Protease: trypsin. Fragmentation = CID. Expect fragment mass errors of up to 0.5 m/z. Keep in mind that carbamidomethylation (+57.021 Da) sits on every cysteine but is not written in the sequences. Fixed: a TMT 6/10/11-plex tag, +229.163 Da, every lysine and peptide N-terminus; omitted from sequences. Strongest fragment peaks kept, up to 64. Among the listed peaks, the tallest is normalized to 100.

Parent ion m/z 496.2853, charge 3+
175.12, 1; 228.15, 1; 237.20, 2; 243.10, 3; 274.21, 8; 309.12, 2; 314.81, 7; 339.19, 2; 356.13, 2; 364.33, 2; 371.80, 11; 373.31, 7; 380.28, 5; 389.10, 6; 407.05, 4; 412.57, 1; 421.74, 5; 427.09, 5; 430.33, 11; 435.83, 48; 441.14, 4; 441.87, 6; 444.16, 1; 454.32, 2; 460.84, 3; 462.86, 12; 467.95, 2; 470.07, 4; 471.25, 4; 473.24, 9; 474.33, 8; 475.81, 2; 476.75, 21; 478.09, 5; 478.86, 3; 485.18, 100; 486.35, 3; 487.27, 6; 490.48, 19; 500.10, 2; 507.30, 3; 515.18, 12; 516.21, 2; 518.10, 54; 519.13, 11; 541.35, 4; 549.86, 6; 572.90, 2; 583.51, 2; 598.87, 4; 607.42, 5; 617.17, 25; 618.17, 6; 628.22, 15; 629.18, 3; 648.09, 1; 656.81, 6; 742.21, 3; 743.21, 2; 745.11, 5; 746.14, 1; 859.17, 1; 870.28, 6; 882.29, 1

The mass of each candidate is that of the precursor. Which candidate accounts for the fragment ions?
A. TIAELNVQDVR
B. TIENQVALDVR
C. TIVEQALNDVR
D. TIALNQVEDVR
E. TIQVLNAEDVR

D fits best.

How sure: 99%
Annotated peaks:
  274.21 y(2)
  309.12 y(5)++
  371.80 b(5)++
  389.10 y(3)
  430.33 y(7)++
  435.83 b(6)++
  476.75 b(7)-H2O++ or b(7)-NH3++
  485.18 b(7)++
  490.48 precursor-H2O+++
  515.18 b(3)
  516.21 b(3) isotope
  518.10 y(4)
  519.13 y(4) isotope
  549.86 b(8)++
  617.17 y(5)
  618.17 y(5) isotope
  628.22 b(4)
  629.18 b(4) isotope
  656.81 b(10)++
  870.28 b(6)